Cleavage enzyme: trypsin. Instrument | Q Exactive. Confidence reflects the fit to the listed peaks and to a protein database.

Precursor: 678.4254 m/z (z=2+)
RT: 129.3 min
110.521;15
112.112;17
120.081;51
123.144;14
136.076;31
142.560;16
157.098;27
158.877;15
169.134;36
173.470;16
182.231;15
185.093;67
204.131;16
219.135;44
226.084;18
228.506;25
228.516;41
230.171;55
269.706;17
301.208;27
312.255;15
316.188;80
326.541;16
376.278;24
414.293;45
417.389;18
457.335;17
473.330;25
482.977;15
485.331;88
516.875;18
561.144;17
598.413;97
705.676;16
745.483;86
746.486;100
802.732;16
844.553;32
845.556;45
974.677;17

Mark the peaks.
imm. F (120.081), PS-CO internal (157.098), PS internal (185.093), y2 (219.135), intact tag (230.171), b1 (301.208), y3 (316.188), b2 (414.293), a3 (457.335), b3 (485.331), b4 (598.413), b5 (745.483), b6 (844.553)

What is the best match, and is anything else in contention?
- [+229.1629]-ALAIFVPVPSL (confidence 99%)

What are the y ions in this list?
y2 and y3.

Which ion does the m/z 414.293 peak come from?
Ion: b2. m/z: 414.293. Corresponds to the first 2 residues (AL), charge 1+.

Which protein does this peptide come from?
Small ribosomal subunit protein eS7A (RPS7A, P26786), residues 57 to 67.